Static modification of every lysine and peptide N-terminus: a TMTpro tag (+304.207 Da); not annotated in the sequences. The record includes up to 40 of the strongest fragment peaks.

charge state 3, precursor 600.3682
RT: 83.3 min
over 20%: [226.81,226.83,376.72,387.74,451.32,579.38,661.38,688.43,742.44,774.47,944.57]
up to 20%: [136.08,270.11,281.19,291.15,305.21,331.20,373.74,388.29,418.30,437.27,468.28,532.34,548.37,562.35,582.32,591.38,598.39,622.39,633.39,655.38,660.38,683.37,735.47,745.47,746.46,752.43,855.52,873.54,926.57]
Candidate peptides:
1. LNEIVAIYQK (99%)
Modified residues: only the fixed ones
Chemical formula: C71[13C]14H141N15[15N]4O22
Precursor error: -1.2 ppm
Matched intensity: 58%
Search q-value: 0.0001
Labelled peaks: 661.38 [b3]; 451.32 [y1]; 774.47 [b4]; 742.44 [y3]; 579.38 [y2]; 944.57 [b6]; 873.54 [b5]; 136.08 [immonium Y]; 305.21 [cleaved tag]; 562.35 [y2-NH3]; 418.30 [b1]; 532.34 [b2]; 926.57 [y5]; 633.39 [a3]; 855.52 [y4]

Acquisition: The sample was digested using trypsin. Mass spectrometer: Orbitrap Fusion Lumos.